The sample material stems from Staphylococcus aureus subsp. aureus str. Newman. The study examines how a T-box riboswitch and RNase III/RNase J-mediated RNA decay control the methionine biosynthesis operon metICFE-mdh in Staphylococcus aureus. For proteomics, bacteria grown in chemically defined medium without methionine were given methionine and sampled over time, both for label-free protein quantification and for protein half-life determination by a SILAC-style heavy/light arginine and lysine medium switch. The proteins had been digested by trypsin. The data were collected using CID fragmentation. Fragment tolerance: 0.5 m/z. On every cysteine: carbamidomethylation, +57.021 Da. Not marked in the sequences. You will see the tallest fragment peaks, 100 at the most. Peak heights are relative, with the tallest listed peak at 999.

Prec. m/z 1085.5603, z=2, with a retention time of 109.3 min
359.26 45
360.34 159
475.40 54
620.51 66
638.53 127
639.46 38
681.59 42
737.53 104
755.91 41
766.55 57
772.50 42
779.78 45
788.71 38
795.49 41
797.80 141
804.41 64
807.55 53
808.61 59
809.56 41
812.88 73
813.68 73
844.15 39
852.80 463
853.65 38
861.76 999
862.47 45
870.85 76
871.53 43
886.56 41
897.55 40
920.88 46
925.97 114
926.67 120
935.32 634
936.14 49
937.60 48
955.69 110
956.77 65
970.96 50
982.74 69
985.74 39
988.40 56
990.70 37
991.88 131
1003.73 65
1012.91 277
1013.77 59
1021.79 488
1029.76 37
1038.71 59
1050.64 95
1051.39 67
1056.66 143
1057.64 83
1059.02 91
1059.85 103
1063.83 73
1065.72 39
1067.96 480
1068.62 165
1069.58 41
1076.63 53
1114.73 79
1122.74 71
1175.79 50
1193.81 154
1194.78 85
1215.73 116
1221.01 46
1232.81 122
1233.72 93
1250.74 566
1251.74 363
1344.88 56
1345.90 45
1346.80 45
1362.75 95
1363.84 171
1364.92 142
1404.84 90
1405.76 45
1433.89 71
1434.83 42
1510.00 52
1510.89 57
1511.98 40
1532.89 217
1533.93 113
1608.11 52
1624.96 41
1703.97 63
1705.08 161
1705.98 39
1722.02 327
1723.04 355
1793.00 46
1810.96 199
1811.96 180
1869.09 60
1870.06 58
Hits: {"STIFPNFIGHTFAVYDGRK": "99%"}
Modified residues: none; Molecular formula: C102H148N26O27; Calculated monoisotopic mass: 2169.1007 Da; Intensity explained: 62%; Backbone bonds with an ion: 15 of 18; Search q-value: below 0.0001; Protein's organism: Staphylococcus aureus; Residues whose order the peaks leave open: S1-T2, G17-K19
Explained peaks:
- y15^2, 861.76
- y16^2, 935.32
- y11, 1250.74
- y15-H2O^2, 852.80
- y11+i, 1251.74
- y15+i, 1723.04
- y15, 1722.02
- b14, 1532.89
- b16, 1810.96
- b16+i, 1811.96
- y12, 1363.84
- y3, 360.34
- y10, 1193.81
- y9, 1056.66
- y12+i, 1364.92
- y17^2, 991.88
- y5, 638.53
- y11-H2O, 1232.81
- b11, 1215.73
- b14+i, 1533.93
- y8, 955.69
- y6, 737.53
- b12, 1362.75
- y10+i, 1194.78
- y9+i, 1057.64
- b10, 1114.73
- b13, 1433.89
- y5-H2O, 620.51
- y8+i, 956.77
- y15-H2O, 1703.97
- y16, 1869.09
- y9-H2O, 1038.71
- y7, 808.61
- y16+i, 1870.06
- y13, 1510.89
- b12-H2O, 1344.88
- y4, 475.40
- b7, 807.55
- precursor-H2O^2, 1076.63
- y10-H2O, 1175.79
- y8-H2O, 937.60
- b16-H2O, 1793.00
- b13+i, 1434.83
- y14, 1624.96
- y13+i, 1511.98
- y5+i, 639.46